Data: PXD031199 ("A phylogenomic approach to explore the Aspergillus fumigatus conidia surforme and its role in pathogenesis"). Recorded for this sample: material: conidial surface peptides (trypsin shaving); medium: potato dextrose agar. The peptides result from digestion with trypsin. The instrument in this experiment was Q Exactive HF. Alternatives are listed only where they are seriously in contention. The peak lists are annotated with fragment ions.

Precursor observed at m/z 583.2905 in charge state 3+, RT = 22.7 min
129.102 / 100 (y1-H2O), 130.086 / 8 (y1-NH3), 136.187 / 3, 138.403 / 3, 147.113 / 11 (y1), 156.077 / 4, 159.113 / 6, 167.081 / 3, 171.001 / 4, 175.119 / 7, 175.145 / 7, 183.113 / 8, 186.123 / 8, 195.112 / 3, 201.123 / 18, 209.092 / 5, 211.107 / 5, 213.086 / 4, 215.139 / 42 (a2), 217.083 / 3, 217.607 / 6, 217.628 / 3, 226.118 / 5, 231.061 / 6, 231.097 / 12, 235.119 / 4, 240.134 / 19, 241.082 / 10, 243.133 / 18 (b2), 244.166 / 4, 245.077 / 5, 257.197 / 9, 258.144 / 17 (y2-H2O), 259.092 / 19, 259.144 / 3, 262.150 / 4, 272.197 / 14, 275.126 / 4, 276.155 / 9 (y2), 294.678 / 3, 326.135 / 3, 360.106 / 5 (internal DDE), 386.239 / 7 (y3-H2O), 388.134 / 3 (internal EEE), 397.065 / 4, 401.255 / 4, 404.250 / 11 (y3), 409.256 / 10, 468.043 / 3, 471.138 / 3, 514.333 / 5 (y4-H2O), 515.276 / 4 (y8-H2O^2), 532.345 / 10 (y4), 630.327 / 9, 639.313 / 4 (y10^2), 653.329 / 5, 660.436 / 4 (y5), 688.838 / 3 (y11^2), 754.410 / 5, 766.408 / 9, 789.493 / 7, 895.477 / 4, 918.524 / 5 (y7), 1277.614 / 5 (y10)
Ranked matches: {"IEEVDDEEEKKKEK": 0.99}
Error: -1.5 ppm | Matched intensity: 49% | Bonds covered: 9 of 13 | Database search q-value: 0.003 | Protein: Heat shock protein 90 (ALT_6324, A0AAN4PLP3) | Location: 237-250 | Residues the ladder does not order: I1-E2, D5-E7